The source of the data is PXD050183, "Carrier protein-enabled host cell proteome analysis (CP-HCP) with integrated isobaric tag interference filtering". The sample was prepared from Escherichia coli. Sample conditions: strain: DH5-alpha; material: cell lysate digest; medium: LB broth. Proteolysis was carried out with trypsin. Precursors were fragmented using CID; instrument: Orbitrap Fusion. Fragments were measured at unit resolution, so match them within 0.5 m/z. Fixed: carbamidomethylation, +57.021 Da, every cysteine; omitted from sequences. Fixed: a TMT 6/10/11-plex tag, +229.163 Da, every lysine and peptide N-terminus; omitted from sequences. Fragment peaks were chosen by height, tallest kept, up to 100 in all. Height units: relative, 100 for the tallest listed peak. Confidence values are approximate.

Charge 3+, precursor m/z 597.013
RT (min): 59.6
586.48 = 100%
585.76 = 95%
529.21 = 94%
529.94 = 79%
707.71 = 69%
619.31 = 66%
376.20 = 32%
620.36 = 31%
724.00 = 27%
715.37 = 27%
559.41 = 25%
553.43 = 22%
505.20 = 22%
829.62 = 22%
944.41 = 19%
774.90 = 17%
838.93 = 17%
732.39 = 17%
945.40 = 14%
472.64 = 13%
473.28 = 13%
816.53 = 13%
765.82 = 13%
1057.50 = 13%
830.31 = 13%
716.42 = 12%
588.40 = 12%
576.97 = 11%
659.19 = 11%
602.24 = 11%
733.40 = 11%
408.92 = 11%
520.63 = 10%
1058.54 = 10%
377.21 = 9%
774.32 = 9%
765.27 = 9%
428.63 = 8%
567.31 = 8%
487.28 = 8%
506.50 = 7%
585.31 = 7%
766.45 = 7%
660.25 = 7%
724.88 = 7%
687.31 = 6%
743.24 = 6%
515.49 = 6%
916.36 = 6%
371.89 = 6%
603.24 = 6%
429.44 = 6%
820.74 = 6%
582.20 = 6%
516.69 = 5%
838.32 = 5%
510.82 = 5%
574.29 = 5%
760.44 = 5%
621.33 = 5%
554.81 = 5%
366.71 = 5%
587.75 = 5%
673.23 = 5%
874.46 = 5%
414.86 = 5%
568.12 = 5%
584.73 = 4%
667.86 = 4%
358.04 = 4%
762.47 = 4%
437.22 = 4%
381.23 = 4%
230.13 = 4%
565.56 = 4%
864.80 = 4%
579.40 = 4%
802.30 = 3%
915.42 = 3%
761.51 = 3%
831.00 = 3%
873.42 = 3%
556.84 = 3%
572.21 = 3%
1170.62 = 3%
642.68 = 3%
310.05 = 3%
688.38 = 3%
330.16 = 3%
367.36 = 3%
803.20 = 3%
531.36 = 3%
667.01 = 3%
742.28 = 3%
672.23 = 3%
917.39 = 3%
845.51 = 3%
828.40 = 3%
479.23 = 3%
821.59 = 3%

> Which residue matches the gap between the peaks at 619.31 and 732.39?
Observed 113.08, residue mass 113.08, matched to leucine or isoleucine (L/I).

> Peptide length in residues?
Its length is 11 residues.

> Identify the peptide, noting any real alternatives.
* NTELEQLINEK | 0.99

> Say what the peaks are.
585.76 b8 2+ | 529.21 b7 2+ | 707.71 b10 2+ | 619.31 y3 | 376.20 y1 | 620.36 y3 13C | 715.37 y4-NH3 | 505.20 y2 | 944.41 b6 | 732.39 y4 | 945.40 b6 13C | 472.64 b6 2+ | 1057.50 b7 | 716.42 y4-NH3 13C | 576.97 b8-H2O 2+ | 602.24 y3-NH3 | 408.92 b5 2+ | 1058.54 b7 13C | 377.21 y1 13C | 687.31 b4 | 603.24 y3-NH3 13C | 574.29 b3 | 1170.62 b8 | 688.38 b4 13C | 845.51 y5

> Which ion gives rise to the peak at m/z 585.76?
The identity of the m/z 585.76 peak is b8 2+: the first 8 residues (NTELEQLI), charge 2+.

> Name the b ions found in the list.
b3, b4, b5, b6, b7, b8 and b10.

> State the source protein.
GTP cyclohydrolase 1 type 2 homolog (ybgI, P0AFP8), residues 3 to 13.